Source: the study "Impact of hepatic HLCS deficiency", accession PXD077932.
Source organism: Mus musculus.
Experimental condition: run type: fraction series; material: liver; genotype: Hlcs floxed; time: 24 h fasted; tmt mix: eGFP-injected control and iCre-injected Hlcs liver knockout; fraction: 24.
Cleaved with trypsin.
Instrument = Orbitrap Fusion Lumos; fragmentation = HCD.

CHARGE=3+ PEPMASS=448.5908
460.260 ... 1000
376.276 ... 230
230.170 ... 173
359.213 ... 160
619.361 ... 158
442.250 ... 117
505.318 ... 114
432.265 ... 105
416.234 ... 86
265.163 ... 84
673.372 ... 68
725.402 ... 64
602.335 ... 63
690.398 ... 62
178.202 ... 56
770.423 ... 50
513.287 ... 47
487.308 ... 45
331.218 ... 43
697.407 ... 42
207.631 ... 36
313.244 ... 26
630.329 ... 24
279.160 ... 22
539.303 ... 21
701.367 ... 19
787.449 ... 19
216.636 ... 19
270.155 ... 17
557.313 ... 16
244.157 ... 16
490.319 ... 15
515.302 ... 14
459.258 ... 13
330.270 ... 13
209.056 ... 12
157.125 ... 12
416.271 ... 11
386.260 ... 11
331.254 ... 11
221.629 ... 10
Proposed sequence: [TMT6plex]-ETPPANEK[TMT6plex] (almost certain)
Modified residues: a TMT 6/10/11-plex tag on the N-terminus and a TMT 6/10/11-plex tag on K8 | Calculated monoisotopic mass: 1342.7498 Da | Precursor error: +0.6 ppm | Explained intensity: 82% | Protein: 5-aminolevulinate synthase, non-specific, mitochondrial (Alas1, Q8VC19) | Protein positions: 60-67 | Species: Mus musculus | Neutral mass: 1342.751 Da | Residues whose order the peaks leave open: none
Labelled peaks: 376.28 [y1]; 505.32 [y2]; 619.36 [y3]; 690.40 [y4]; 787.45 [y5]; 359.21 [b1]; 460.26 [b2]; 557.31 [b3]; 725.40 [b5]; 487.31 [y2-18]; 244.16 [y2-18(2+)]; 602.34 [y3-17]; 673.37 [y4-17]; 770.42 [y5-17]; 442.25 [b2-18]; 539.30 [b3-18]; 331.22 [a1]; 432.27 [a2]; 697.41 [a5]; 230.17 [intact tag]